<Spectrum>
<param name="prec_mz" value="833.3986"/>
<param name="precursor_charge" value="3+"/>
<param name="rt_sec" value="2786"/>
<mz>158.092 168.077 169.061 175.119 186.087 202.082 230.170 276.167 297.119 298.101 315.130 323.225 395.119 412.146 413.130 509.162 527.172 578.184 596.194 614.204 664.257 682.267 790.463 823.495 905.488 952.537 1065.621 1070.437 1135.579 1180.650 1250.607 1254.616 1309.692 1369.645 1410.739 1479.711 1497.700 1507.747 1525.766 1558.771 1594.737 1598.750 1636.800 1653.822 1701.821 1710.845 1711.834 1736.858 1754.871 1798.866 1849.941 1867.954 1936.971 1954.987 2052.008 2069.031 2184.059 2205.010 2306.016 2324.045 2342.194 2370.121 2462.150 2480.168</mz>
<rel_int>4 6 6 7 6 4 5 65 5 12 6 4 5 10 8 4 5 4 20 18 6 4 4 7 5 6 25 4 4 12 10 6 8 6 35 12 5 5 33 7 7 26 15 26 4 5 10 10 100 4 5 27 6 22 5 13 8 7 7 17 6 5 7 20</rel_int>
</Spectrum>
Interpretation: QGEDNSITQDTEDLEK[TMTpro]DTR
Chance of being right: 99%
Modified residues: a TMTpro tag on K16
Theoretical neutral mass: 2497.1741 Da
Precursor mass error: -0.0 ppm
Backbone bonds with an ion: 17 of 18
Measured neutral mass: 2497.174 Da
Order not shown by the fragments: K16-D17
Interpreted peaks: 175.12 is y1 | 276.17 is y2 | 823.50 is y4 | 952.54 is y5 | 1065.62 is y6 | 1180.65 is y7 | 1309.69 is y8 | 1410.74 is y9 | 1525.77 is y10 | 1653.82 is y11 | 1754.87 is y12 | 1867.95 is y13 | 1954.99 is y14 | 2069.03 is y15 | 2184.06 is y16 | 2370.12 is y18 | 186.09 is b2 | 315.13 is b3 | 1507.75 is y10-H2O | 1636.80 is y11-NH3 | 1736.86 is y12-H2O | 1849.94 is y13-H2O | 1936.97 is y14-H2O | 2052.01 is y15-NH3 | 168.08 is b2-H2O | 169.06 is b2-NH3 | 297.12 is b3-H2O | 298.10 is b3-NH3 | 412.15 is b4-H2O | 413.13 is b4-NH3 | 527.17 is b5-NH3 | 614.20 is b6-NH3 | 1070.44 is b10-H2O | 2205.01 is b17-H2O | 158.09 is a2 | 202.08 is internal NS | 790.46 is internal DLEK[TMTpro]

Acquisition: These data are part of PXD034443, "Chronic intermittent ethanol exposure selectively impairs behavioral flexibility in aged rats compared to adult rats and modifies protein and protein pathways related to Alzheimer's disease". Source species: Rattus norvegicus. Sample conditions: material: hippocampus; time: young adult (8 weeks old at start); tmt mix: ethanol gavage and water gavage rats; fraction: 18. Proteolysis: trypsin. The experiment used Q Exactive HF as its mass spectrometer.